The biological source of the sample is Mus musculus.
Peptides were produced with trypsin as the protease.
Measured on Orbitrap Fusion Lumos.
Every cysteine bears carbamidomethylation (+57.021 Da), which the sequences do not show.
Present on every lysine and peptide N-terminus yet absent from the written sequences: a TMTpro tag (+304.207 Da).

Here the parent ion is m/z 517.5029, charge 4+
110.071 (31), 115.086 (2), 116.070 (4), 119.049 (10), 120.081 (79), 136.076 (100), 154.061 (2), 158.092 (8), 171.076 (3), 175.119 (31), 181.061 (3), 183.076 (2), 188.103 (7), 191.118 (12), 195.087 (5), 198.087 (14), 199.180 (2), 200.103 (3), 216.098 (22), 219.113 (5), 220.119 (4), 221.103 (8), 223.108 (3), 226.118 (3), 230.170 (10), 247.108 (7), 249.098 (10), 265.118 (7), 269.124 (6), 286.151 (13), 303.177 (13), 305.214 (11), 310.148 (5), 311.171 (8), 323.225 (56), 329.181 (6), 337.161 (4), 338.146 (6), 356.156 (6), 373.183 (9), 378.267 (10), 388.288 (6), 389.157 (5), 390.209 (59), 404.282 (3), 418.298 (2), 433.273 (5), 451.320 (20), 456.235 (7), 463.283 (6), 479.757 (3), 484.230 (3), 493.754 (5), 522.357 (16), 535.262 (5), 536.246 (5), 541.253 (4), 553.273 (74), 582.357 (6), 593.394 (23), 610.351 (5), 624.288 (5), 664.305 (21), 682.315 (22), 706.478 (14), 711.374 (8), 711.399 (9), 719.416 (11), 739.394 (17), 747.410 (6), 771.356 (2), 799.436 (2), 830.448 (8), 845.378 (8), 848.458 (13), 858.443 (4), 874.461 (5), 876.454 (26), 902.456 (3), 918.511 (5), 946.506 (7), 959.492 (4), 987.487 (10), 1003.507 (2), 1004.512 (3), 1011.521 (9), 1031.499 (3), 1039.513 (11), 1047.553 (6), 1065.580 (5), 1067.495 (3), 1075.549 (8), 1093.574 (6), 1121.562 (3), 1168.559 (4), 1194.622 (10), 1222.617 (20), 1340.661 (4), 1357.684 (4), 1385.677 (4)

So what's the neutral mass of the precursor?
2065.982 Da, from (m/z − 1.00728) × 4.

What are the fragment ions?
ion	m/z
y1	175.119
y2	303.177
y3	390.209
y4	553.273
y5	682.315
y6	845.378
b6	946.506
b7	1093.574
b8	1222.617
b9	1385.677
y1-NH3	158.092
y2-NH3	286.151
y3-NH3	373.183
y4-H2O	535.262
y4-NH3	536.246
y5-H2O	664.305
a6	918.511
a7	1065.580
a8	1194.622
a9	1357.684
internal-SQ-CO	188.103
internal-HG	195.087
internal-SQ-H2O	198.087
internal-AQ	200.103
internal-SQ	216.098
internal-AQH	337.161
H immonium	110.071
F immonium	120.081
Y immonium	136.076
cleaved tag	305.214

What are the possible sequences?
FAQHGTFEYEYSQR - confident, 99%

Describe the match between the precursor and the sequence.
That is an error of +0.3 ppm, since the calculated m/z is 517.5027.